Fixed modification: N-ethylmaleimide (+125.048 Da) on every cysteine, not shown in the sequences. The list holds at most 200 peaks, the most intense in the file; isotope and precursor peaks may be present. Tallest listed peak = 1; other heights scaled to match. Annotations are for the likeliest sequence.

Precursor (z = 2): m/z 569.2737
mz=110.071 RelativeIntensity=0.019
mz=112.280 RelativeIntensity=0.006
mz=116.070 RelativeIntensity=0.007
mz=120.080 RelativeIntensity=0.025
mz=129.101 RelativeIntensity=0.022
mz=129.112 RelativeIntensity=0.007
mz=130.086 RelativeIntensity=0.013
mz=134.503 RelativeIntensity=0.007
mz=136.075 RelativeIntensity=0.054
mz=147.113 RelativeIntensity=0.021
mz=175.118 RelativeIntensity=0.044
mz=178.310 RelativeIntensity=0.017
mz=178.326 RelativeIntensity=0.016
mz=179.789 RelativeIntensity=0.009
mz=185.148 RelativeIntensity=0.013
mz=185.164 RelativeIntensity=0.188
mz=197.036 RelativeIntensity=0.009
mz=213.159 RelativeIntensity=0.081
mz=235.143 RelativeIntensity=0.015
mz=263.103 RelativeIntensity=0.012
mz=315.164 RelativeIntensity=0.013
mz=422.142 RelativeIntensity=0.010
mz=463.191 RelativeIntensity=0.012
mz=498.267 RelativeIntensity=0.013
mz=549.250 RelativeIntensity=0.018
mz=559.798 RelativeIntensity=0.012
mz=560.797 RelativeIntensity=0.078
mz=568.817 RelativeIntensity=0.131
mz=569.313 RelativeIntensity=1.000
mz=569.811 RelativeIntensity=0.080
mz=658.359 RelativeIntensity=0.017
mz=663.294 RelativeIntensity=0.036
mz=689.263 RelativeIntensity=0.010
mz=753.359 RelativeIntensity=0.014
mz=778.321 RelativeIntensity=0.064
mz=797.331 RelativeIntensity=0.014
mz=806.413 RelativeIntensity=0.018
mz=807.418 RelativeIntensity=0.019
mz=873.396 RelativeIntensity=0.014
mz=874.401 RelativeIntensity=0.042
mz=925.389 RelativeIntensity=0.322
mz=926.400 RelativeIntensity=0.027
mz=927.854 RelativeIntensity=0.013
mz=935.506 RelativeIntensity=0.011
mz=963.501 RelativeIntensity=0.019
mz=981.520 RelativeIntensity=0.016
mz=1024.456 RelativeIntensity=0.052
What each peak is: 147.11 y_1 +K; 549.25 y_5; 663.29 y_6 +N; 778.32 y_7 +D; 925.39 y_8 +F; 1024.46 y_9 +V; 213.16 b_2 +IV; 129.10 y_1-18; 130.09 y_1-17; 315.16 y_3-18; 185.16 a_2; 263.10 int(FD); 120.08 imm(F); 926.40 y_8 iso1
Candidate peptides:
1. IVFDNSEEGK (confidence 99%)
Formula: C49H76N12O19
Calculated monoisotopic mass: 1136.5350 Da
Precursor error: -1.9 ppm
Matched intensity: 34%

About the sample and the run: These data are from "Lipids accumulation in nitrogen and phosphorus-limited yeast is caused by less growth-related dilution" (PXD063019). The study's record names Yarrowia lipolytica and Rhodotorula toruloides. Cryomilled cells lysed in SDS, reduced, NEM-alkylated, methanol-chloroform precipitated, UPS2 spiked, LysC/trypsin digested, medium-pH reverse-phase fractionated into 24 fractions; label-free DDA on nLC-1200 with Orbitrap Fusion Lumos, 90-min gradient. Experimental condition: strain: IFO0880; material: cells; method: label-free data-dependent acquisition, Orbitrap Fusion Lumos. Protein digestion was performed with trypsin. Acquired with HCD fragmentation.